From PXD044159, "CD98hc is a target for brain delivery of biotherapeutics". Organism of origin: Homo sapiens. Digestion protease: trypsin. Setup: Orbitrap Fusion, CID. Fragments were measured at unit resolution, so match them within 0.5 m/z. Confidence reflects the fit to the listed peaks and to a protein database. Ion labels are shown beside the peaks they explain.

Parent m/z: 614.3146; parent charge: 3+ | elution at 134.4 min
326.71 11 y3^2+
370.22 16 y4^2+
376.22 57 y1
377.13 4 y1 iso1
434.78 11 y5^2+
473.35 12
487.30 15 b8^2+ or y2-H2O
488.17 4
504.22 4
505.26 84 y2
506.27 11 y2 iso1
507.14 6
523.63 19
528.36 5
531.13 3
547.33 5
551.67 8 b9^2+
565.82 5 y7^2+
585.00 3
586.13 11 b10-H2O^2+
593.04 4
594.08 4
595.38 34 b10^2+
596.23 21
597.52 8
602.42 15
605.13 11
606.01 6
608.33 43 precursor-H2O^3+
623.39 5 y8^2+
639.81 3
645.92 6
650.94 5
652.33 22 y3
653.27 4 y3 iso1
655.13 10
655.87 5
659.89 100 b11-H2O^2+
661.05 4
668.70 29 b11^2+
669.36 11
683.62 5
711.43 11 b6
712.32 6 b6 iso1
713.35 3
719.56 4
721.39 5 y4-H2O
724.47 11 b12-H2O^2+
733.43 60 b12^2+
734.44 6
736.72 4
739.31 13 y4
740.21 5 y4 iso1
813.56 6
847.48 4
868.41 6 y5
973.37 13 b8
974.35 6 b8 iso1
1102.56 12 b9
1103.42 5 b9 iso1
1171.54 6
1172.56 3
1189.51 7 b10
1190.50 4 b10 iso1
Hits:
1. HVFIVDDFESFEK[+229.1629] [almost certain, 99%]
Mods: a TMT 6/10/11-plex tag on K13
Molecular formula: C84[13C]4H126N17[15N]O25
Theoretical neutral mass: 1839.9246 Da
Protein: Collagen alpha-1(XII) chain (COL12A1, Q99715)
Position in protein: 2479-2491
Protein's organism: Homo sapiens
Observed mass: 1839.922 Da
Stretches of unproven order: H1-V5, D7-F8